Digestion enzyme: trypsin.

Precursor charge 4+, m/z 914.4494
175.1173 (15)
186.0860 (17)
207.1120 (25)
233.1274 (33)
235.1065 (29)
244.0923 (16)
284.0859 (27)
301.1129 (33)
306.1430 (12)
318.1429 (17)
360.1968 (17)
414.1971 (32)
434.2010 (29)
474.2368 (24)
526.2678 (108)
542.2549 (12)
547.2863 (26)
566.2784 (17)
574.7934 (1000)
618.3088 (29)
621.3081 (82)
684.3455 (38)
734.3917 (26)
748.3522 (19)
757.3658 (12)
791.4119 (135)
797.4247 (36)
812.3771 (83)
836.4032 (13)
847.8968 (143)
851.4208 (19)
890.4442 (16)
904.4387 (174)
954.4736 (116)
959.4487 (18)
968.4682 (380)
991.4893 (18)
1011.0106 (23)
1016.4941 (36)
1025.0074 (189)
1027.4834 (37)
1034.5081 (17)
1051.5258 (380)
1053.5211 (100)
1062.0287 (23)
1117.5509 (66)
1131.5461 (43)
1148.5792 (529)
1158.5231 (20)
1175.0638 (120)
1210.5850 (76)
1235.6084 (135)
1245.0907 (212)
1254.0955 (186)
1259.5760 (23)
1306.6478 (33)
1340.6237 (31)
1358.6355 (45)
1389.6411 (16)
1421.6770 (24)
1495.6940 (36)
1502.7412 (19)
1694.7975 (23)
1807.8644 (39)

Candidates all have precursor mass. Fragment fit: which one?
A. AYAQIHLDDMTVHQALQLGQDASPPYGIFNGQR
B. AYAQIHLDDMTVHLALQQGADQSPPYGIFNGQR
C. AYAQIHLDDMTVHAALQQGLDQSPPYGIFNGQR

A = AYAQIHLDDMTVHQALQLGQDASPPYGIFNGQR.

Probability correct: 99%
Peak annotations: y1 175.1173 | int. GQ 186.0860 | a2 207.1120 | b2 235.1065 | int. QD 244.0923 | int. GQD 301.1129 | b3 306.1430 | int. PYG 318.1429 | y3 360.1968 | int. LGQD 414.1971 | b4 434.2010 | y4 474.2368 | y9^2+ 526.2678 | b5 547.2863 | y10-NH3^2+ 566.2784 | y10^2+ 574.7934 | y11^2+ 618.3088 | y5 621.3081 | b6 684.3455 | y6 734.3917 | b13^2+ 748.3522 | y7 791.4119 | b7 797.4247 | b14^2+ 812.3771 | b23^3+ 836.4032 | b15^2+ 847.8968 | y16-H2O^2+ 851.4208 | b16^2+ 904.4387 | y8 954.4736 | b17^2+ 968.4682 | b18-NH3^2+ 1016.4941 | b18^2+ 1025.0074 | b9 1027.4834 | y9-NH3 1034.5081 | y9 1051.5258 | b19^2+ 1053.5211 | b20^2+ 1117.5509 | y10-NH3 1131.5461 | y10 1148.5792 | b10 1158.5231 | b21^2+ 1175.0638 | b22^2+ 1210.5850 | y11 1235.6084 | b23-H2O^2+ 1245.0907 | b23^2+ 1254.0955 | b11 1259.5760 | y12 1306.6478 | b12-H2O 1340.6237 | b12 1358.6355 | y13 1421.6770 | b13 1495.6940 | b15 1694.7975 | b16 1807.8644